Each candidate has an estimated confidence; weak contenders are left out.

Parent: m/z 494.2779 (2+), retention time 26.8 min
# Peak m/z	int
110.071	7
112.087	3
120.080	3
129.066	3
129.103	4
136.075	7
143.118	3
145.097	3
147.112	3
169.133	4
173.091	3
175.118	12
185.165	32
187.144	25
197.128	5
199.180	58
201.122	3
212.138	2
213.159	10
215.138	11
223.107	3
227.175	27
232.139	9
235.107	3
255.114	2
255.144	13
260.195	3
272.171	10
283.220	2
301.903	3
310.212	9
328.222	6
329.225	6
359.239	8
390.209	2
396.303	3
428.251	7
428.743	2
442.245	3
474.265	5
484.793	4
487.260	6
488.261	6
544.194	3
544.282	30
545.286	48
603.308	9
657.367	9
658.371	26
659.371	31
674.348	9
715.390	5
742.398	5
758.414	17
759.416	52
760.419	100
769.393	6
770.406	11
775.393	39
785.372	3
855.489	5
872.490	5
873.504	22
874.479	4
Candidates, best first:
1) LVTAEDLAR | 99%
PTMs: none
Elemental formula: C42H74N12O15
Precursor error: +1.6 ppm
Matched intensity: 17%
Bonds covered: 7 of 8
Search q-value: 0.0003
Neutral mass: 986.541 Da
Stretches of unproven order: L1-V2
Annotation: 112.087 [imm(R-NH3)], 175.118 [y1], 185.165 [a2], 213.159 [b2], 359.239 [y3], 474.265 [y4], 603.308 [y5], 674.348 [y6], 742.398 [b7], 775.393 [y7]

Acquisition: Enzyme: trypsin. MS2 spectra: HCD, acquired on Q Exactive.